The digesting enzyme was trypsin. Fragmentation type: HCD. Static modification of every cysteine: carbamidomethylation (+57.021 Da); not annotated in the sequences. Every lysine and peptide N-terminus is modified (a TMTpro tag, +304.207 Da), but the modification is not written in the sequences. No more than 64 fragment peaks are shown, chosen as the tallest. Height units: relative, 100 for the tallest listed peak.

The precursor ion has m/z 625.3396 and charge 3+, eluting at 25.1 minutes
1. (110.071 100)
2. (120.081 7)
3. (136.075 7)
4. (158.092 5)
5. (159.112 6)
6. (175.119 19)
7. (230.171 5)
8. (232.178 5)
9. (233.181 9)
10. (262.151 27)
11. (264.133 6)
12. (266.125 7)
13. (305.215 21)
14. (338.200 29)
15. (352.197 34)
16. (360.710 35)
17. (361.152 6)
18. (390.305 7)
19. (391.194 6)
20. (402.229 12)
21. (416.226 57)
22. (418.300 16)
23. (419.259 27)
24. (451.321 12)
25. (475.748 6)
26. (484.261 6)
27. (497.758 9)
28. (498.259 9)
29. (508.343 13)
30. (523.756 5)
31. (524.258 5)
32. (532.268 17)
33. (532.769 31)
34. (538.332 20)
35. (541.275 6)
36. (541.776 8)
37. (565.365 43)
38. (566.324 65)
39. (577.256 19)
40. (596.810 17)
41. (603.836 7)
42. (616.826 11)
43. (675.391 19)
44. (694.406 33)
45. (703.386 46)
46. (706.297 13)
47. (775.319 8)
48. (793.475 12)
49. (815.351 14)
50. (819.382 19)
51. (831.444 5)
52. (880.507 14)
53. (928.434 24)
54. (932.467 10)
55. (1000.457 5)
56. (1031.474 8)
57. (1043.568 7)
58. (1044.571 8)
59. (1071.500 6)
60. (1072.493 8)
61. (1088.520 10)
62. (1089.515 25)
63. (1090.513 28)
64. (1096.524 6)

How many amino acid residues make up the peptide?
Residue count: 11.

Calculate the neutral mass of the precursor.
Neutral mass = 3 × (m/z − 1.00728) = 1872.997 Da.

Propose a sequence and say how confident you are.
NFHQYSVEGGK [0.99]

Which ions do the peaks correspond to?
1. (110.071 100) imm H
2. (120.081 7) imm F
3. (136.075 7) imm Y
4. (158.092 5) unassigned
5. (159.112 6) unassigned
6. (175.119 19) unassigned
7. (230.171 5) unassigned
8. (232.178 5) unassigned
9. (233.181 9) unassigned
10. (262.151 27) unassigned
11. (264.133 6) unassigned
12. (266.125 7) int(HQ)
13. (305.215 21) cleaved tag
14. (338.200 29) unassigned
15. (352.197 34) b3++
16. (360.710 35) unassigned
17. (361.152 6) unassigned
18. (390.305 7) unassigned
19. (391.194 6) unassigned
20. (402.229 12) unassigned
21. (416.226 57) b4++
22. (418.300 16) unassigned
23. (419.259 27) b1+
24. (451.321 12) y1+
25. (475.748 6) unassigned
26. (484.261 6) unassigned
27. (497.758 9) b5++
28. (498.259 9) b5++ isotope
29. (508.343 13) y2+
30. (523.756 5) unassigned
31. (524.258 5) unassigned
32. (532.268 17) b6-H2O++
33. (532.769 31) unassigned
34. (538.332 20) a2+
35. (541.275 6) b6++
36. (541.776 8) unassigned
37. (565.365 43) y3+
38. (566.324 65) b2+
39. (577.256 19) unassigned
40. (596.810 17) unassigned
41. (603.836 7) unassigned
42. (616.826 11) unassigned
43. (675.391 19) a3+
44. (694.406 33) y4+
45. (703.386 46) b3+
46. (706.297 13) unassigned
47. (775.319 8) unassigned
48. (793.475 12) y5+
49. (815.351 14) unassigned
50. (819.382 19) unassigned
51. (831.444 5) b4+
52. (880.507 14) y6+
53. (928.434 24) unassigned
54. (932.467 10) unassigned
55. (1000.457 5) unassigned
56. (1031.474 8) unassigned
57. (1043.568 7) y7+
58. (1044.571 8) y7+ isotope
59. (1071.500 6) unassigned
60. (1072.493 8) unassigned
61. (1088.520 10) unassigned
62. (1089.515 25) unassigned
63. (1090.513 28) unassigned
64. (1096.524 6) unassigned

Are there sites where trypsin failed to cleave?
None present.

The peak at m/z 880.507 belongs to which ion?
At m/z 880.507 the ion is y6+, which denotes the last 6 residues (SVEGGK), charge 1+.

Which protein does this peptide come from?
Protein S100-A14 (S100A14, Q9HCY8), residues 28 to 38.